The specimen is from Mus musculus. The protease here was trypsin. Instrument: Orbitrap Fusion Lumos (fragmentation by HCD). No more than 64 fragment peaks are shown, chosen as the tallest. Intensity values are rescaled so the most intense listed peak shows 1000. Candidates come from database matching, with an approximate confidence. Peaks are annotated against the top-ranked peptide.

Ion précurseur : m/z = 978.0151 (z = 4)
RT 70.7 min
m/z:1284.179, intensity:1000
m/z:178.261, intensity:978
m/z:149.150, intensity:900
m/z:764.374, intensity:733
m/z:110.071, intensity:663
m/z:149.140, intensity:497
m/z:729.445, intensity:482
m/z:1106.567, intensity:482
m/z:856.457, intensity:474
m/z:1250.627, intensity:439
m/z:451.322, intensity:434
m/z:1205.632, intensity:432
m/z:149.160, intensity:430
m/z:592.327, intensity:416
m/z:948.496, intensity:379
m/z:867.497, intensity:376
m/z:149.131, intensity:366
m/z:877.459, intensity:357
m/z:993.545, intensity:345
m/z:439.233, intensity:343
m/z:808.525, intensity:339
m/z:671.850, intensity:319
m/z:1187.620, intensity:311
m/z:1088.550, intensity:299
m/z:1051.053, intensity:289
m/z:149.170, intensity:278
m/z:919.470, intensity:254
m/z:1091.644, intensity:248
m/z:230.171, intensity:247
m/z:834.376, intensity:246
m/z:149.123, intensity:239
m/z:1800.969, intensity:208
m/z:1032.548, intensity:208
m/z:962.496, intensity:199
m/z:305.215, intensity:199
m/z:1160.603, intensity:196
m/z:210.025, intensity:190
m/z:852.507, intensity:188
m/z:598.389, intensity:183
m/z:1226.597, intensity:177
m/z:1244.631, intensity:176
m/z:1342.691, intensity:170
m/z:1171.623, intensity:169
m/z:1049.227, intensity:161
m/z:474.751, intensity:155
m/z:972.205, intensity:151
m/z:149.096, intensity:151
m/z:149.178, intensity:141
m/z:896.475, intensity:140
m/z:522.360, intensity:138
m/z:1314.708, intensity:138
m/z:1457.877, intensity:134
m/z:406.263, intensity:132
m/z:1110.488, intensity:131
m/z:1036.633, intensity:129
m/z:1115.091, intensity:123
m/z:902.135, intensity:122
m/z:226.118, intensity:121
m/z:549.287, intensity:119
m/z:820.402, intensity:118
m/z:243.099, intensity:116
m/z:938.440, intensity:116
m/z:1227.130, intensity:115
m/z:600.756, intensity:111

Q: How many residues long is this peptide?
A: It has 30 residues.

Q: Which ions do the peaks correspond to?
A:
451.322	y1
598.389	y2
808.525	y4
1091.644	y7
1457.877	y10
729.445	y10^2
867.497	y12^2
993.545	y14^2
1051.053	y15^2
1115.091	y16^2
1171.623	y17^2
1284.179	y19^2
856.457	y19^3
902.135	y20^3
1049.227	y25^3
406.263	b1
592.327	b3
764.374	b5
877.459	b6
948.496	b7
1106.567	b9
1205.632	b10
1342.691	b11
671.850	b11^2
962.496	b16^2
1226.597	b20^2
1227.130	y18-NH3^2
1187.620	b10-H2O
896.475	b15-NH3^2
226.118	internal PQ
110.071	Imm-H
305.215	tag ion

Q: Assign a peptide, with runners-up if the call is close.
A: (tmtpro)-TADGDLAGTVHPQLQDHDFEPLRPGEPIFK(tmtpro) [0.99]

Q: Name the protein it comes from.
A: N-acyl-aromatic-L-amino acid amidohydrolase (carboxylate-forming) (Acy3, Q91XE4), residues 233 to 262.

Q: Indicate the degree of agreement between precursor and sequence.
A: Theory gives m/z 978.0161; the error is then -1.0 ppm.